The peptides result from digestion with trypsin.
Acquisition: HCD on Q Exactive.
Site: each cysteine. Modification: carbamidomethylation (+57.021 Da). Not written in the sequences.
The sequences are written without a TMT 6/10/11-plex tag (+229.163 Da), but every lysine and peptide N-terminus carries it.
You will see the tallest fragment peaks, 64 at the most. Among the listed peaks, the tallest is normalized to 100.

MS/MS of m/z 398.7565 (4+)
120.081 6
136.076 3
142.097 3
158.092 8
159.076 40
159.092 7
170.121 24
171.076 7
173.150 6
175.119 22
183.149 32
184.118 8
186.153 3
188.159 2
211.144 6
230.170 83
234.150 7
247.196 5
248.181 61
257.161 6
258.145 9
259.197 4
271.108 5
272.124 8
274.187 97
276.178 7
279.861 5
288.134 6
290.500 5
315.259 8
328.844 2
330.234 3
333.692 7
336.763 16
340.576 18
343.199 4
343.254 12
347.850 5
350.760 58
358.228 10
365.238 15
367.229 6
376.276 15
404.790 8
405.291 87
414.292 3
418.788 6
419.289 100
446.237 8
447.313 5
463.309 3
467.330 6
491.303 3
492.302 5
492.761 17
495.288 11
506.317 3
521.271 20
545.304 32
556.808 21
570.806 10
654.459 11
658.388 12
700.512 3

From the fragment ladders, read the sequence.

Given a precursor m/z of 398.7565 and a charge of 4+, the neutral mass equals 1590.997 Da.

y ions in order from the C-terminus, measured from water plus a proton (19.018):
y1 175.119: +156.101 = R
y2 274.187: +99.068 = V
y4 446.237: +172.050 = maybe D + G; order not shown
y5 545.304: +99.067 = V
y6 658.388: +113.084 = L/I
Interval from the last y ion to the full peptide (MH+): 933.62 = a gap that this step does not resolve

Start at 1.007 (a proton) and follow the b series from the N-terminus:
b1 343.254: +342.247 = L/I with the terminal +229.16
b2 700.512: +357.258 = K(+229.16)

b 700.512 plus y 658.388 differs from the neutral mass plus two protons by 234.11 = maybe A + Y, or F + S, or H + P; order not shown

The steps fix LK<234.11>LV<172.050>VR, where a mass stands for residues that they leave open. L is written for L/I.

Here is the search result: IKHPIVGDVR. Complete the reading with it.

234.11 = HP (calculated 234.112)
172.050 = GD (calculated 172.048)
Peptide mass: 1590.998 Da (calculated).

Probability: 0.99
Matched peaks: y(1)-NH3 = 158.092, y(1) = 175.119, cleaved tag = 230.170, y(2)-NH3 = 257.161, int. VGD = 272.124, y(2) = 274.187, b(3)³⁺ = 279.861, a(1) = 315.259, b(1) = 343.254, b(2)²⁺ = 350.760, b(3)²⁺ = 419.289, y(4) = 446.237, y(5) = 545.304, y(6) = 658.388, b(2) = 700.512